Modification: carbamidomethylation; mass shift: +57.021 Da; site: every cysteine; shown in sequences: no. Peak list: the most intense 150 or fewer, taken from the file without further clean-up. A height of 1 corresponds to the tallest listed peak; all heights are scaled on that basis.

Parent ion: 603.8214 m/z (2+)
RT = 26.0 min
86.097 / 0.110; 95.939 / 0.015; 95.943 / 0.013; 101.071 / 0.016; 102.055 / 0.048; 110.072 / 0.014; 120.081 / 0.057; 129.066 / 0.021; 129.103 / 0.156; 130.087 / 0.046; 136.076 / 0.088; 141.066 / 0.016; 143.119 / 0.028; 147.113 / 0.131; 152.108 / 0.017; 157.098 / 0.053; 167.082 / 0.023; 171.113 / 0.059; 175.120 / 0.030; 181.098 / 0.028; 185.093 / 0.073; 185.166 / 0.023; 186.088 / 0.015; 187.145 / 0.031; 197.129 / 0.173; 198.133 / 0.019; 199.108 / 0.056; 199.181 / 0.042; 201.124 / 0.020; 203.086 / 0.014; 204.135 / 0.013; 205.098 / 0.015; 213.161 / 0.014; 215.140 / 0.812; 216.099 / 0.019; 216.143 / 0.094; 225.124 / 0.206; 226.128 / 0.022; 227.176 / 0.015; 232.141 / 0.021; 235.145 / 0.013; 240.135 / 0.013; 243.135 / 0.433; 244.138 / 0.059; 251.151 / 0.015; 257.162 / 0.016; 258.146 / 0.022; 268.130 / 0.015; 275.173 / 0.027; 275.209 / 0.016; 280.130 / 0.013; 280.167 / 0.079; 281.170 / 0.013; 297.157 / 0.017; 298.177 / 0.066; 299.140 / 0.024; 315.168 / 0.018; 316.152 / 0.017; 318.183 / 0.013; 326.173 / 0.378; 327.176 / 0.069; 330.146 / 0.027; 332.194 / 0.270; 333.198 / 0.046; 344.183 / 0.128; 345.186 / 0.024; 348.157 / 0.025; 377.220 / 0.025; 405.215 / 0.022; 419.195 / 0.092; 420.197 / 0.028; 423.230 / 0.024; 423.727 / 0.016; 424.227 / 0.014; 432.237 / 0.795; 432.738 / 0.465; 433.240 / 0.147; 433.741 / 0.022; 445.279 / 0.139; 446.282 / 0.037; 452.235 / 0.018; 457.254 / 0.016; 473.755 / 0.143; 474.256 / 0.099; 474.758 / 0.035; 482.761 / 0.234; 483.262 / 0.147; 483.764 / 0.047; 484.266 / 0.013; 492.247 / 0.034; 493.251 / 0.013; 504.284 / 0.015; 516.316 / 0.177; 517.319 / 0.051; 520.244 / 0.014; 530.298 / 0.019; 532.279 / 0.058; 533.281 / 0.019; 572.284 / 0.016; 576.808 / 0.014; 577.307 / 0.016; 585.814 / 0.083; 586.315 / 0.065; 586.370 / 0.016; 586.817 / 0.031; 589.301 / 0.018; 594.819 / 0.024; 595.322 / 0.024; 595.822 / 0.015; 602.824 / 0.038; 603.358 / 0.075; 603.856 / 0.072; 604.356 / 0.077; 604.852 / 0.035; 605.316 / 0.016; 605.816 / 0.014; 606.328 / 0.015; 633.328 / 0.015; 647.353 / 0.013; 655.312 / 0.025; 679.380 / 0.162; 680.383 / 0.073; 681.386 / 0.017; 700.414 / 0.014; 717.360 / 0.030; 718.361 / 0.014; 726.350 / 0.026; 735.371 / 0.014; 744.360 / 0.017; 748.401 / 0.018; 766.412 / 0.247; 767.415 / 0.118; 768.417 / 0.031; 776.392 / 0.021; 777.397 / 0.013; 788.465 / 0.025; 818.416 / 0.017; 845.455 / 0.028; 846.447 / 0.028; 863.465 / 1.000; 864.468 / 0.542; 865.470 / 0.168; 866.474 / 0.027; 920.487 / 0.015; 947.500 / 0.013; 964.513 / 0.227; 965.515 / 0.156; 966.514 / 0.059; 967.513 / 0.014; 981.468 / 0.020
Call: ELTPSYAIGQK
Est. probability: 99%
Also possible: none in contention
Modifications: none
Precursor error: -0.8 ppm
Explained intensity: 83%
Bonds covered: 9 of 10
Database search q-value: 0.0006
Stretches of unproven order: E1-L2
Ion assignments:
ion	m/z
Imm-L/I	86.10
Imm-Q	101.07
a1	102.06
y1-H2O	129.10
y1-NH3	130.09
Imm-Y	136.08
int(IG-CO)	143.12
y1	147.11
int(PS-CO)	157.10
int(PS-H2O)	167.08
int(IG)	171.11
int(TP-H2O)	181.10
int(PS)	185.09
int(GQ)	186.09
int(TP)	199.11
a2	215.14
a2 13C	216.14
b2-H2O	225.12
b2-H2O 13C	226.13
b2	243.14
b2 13C	244.14
y2-H2O	257.16
y2-NH3	258.15
y2	275.17
y3-NH3	315.17
b3-H2O	326.17
b3-H2O 13C	327.18
int(PSY-H2O)	330.15
y3	332.19
y3 13C	333.20
b3	344.18
b3 13C	345.19
int(PSY)	348.16
int(YAIG)	405.22
int(PSYA)	419.20
int(PSYA) 13C	420.20
b4-H2O	423.23
y8-NH3^2	423.73
y8-NH3^2 13C	424.23
y8^2	432.24
y8^2 13C	432.74
y8^2 13C2	433.24
y8^2 13C3	433.74
y4	445.28
y4 13C	446.28
y9-H2O^2	473.76
y9-H2O^2 13C	474.26
y9-H2O^2 13C2	474.76
y9^2	482.76
y9^2 13C	483.26
y9^2 13C2	483.76
y9^2 13C3	484.27
y5	516.32
y5 13C	517.32
y10-H2O^2	530.30
int(PSYAI)	532.28
int(PSYAI) 13C	533.28
int(PSYAIG)	589.30
p-H2O^2	594.82
p-H2O^2 13C	595.32
p-H2O^2 13C2	595.82
y6	679.38
y6 13C	680.38
y6 13C2	681.39
b7-H2O	744.36
y7-H2O	748.40
y7	766.41
y7 13C	767.42
y7 13C2	768.42
y8-H2O	845.46
y8-NH3	846.45
y8	863.47
y8 13C	864.47
y8 13C2	865.47
y8 13C3	866.47
y9	964.51
y9 13C	965.52
y9 13C2	966.51
y9 13C3	967.51

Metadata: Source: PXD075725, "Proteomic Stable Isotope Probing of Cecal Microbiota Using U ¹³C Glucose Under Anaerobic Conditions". Recorded for this sample: organism: mouse cecal microbiota; treatment: 100% U-13C glucose labelling; medium: deoxygenated M9 medium with 0.3 g/L sodium thioglycolate; setting: anaerobic incubation. Proteolysis was carried out with trypsin. Tandem mass spectra were obtained on Orbitrap Fusion Lumos by means of HCD fragmentation.